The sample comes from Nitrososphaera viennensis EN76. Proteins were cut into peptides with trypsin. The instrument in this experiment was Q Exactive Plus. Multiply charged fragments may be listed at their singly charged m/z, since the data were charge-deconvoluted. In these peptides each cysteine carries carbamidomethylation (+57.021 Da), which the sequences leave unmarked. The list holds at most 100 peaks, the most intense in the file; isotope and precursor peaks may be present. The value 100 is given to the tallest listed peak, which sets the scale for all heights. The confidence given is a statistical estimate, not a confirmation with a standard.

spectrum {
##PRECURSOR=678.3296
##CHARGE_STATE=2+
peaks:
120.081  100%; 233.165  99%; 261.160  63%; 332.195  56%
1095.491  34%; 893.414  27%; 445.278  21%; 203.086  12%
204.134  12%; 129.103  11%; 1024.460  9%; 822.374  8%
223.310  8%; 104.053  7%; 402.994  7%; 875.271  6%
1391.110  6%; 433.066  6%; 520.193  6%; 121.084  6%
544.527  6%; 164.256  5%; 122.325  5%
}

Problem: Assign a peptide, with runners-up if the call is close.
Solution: LFAMADMMLQGK
Reliability: 0.99

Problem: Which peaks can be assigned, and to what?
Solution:
204.134  y2
445.278  y4
822.374  y7
893.414  y8
1095.491  y10
261.160  b2
332.195  b3
1024.460  b9
129.103  y1-H2O
233.165  a2
104.053  immonium M
120.081  immonium F
121.084  immonium F isotope